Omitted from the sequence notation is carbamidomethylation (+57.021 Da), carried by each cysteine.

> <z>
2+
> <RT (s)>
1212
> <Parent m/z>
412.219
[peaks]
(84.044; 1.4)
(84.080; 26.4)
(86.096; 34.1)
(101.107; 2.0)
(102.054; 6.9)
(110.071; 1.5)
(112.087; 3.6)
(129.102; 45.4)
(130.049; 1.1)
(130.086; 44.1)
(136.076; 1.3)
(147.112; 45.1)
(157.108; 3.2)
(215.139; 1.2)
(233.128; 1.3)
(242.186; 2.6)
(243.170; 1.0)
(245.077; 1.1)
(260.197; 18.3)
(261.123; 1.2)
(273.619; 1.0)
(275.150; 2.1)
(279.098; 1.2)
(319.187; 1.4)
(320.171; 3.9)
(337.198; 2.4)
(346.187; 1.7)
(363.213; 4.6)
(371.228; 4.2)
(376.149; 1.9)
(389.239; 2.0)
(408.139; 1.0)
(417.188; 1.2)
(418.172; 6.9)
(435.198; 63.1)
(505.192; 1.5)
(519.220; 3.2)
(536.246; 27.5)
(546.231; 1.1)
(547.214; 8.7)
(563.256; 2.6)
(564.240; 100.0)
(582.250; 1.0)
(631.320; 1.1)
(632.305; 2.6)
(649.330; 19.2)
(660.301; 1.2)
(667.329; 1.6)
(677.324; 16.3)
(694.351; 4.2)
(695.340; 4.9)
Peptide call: [+26.0157]-AHEAELK
Confidence in the match: 90%
Modifications: an acetaldehyde adduct on the N-terminus
Calculated mass: 822.4236 Da
Cleavages seen: 3 of 6
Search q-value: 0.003
Fragment assignments:
84.044,immonium E-H2O
84.080,immonium K-NH3
86.096,immonium L/I
101.107,immonium K
102.054,immonium E
110.071,immonium H
129.102,y1-H2O
130.086,y1-NH3
147.112,y1
242.186,y2-H2O
243.170,y2-NH3
260.197,y2
273.619,b5-H2O 2+
371.228,y3-H2O
389.239,y3
417.188,b4-H2O
435.198,b4
536.246,a5
546.231,b5-H2O
564.240,b5
649.330,a6
677.324,b6

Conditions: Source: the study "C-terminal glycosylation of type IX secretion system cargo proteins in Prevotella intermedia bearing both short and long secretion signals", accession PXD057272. The sample was prepared from Prevotella intermedia ATCC 25611 = DSM 20706. The sample: strain: ATCC 25611; medium: brain-heart infusion and tryptic soy broth with hemin, vitamin K and cysteine; time: 24 h growth. Cleaved with trypsin. Tandem mass spectra were obtained on Orbitrap Fusion Lumos.